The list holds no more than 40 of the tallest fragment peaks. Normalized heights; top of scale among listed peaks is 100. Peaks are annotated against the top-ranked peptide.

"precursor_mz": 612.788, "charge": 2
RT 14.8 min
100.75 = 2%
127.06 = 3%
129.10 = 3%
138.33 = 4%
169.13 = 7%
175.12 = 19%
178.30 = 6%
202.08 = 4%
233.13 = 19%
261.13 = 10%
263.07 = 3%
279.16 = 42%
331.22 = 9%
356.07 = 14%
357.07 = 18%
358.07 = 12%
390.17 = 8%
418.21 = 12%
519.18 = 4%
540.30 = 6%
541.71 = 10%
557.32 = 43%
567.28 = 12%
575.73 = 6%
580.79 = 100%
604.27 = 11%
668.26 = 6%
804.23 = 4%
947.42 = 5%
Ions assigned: 175.12 (y1 +R), 331.22 (y2 +R), 557.32 (y4 +PE), 279.16 (y4++), 418.21 (y6++ +YD), 261.13 (b2 +M(ox)I), 390.17 (b3 +E), 668.26 (b5 +YD), 540.30 (y4-NH3), 947.42 (y7-NH3), 233.13 (a2), 580.79 (parent-CH4SO++), 604.27 (parent-NH3++)
Possible sequences: {"M(ox)IEYDPERR": "99%"}
Monoisotopic mass: 1223.5605 Da
Explained intensity: 72%
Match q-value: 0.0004
Species: Homo sapiens
Observed mass: 1223.561 Da

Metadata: Sample origin: Homo sapiens. The study looks for proteins that preferentially bind internal N7-methylguanosine (m7G) in mRNA. Biotinylated in vitro transcribed RNA probes carrying unmodified G or m7G were incubated with HepG2 cell lysate, and the streptavidin pull-downs were analysed by gel-fractionated protein mass spectrometry, one sample per probe split into 10 gel bands. Experimental condition: strain: HepG2; material: cell lysate; extract: biotinylated RNA probe streptavidin pull-down; fraction: gel band 04. Proteins were subjected to digestion with trypsin. Spectrometer: Orbitrap Fusion Lumos.